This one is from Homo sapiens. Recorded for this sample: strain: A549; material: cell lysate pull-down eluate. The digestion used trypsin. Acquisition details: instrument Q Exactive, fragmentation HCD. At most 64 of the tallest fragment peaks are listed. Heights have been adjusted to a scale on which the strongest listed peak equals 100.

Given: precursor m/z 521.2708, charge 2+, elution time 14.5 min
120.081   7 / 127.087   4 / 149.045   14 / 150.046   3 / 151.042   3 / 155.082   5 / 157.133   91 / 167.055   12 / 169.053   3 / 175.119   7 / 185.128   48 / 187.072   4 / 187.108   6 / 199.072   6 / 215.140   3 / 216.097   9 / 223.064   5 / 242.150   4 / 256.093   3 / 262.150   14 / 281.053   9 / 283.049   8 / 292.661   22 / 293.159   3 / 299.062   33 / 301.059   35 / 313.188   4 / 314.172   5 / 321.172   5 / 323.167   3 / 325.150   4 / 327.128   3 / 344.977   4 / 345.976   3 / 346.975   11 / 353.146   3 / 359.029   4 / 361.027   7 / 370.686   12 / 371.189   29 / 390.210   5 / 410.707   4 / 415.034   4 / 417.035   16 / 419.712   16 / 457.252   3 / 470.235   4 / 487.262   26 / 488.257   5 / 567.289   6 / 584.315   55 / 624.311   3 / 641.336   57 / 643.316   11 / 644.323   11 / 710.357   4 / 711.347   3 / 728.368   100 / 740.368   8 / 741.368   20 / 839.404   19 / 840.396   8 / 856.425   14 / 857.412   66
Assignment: ALQ(+0.98)SGPPQSR
Certainty: 99%
Not ruled out: nothing close
Modified residues: deamidation on Q3; Formula: C43H72N14O16; Monoisotopic mass: 1040.5251 Da; Measured neutral mass: 1040.527 Da
Peak assignments:
120.081   7 (unassigned) / 127.087   4 (int GP-CO) / 149.045   14 (unassigned) / 150.046   3 (unassigned) / 151.042   3 (unassigned) / 155.082   5 (int GP) / 157.133   91 (a2) / 167.055   12 (unassigned) / 169.053   3 (unassigned) / 175.119   7 (y1) / 185.128   48 (b2) / 187.072   4 (unassigned) / 187.108   6 (unassigned) / 199.072   6 (unassigned) / 215.140   3 (unassigned) / 216.097   9 (int QS) / 223.064   5 (unassigned) / 242.150   4 (unassigned) / 256.093   3 (unassigned) / 262.150   14 (y2) / 281.053   9 (unassigned) / 283.049   8 (unassigned) / 292.661   22 (y5++) / 293.159   3 (unassigned) / 299.062   33 (unassigned) / 301.059   35 (unassigned) / 313.188   4 (unassigned) / 314.172   5 (b3) / 321.172   5 (y6++) / 323.167   3 (unassigned) / 325.150   4 (unassigned) / 327.128   3 (unassigned) / 344.977   4 (unassigned) / 345.976   3 (unassigned) / 346.975   11 (unassigned) / 353.146   3 (unassigned) / 359.029   4 (unassigned) / 361.027   7 (unassigned) / 370.686   12 (unassigned) / 371.189   29 (unassigned) / 390.210   5 (y3) / 410.707   4 (unassigned) / 415.034   4 (unassigned) / 417.035   16 (unassigned) / 419.712   16 (unassigned) / 457.252   3 (unassigned) / 470.235   4 (y4-NH3) / 487.262   26 (y4) / 488.257   5 (unassigned) / 567.289   6 (y5-NH3) / 584.315   55 (y5) / 624.311   3 (y6-NH3) / 641.336   57 (y6) / 643.316   11 (unassigned) / 644.323   11 (unassigned) / 710.357   4 (y7-H2O) / 711.347   3 (y7-NH3) / 728.368   100 (y7) / 740.368   8 (unassigned) / 741.368   20 (unassigned) / 839.404   19 (y8-H2O) / 840.396   8 (unassigned) / 856.425   14 (unassigned) / 857.412   66 (y8)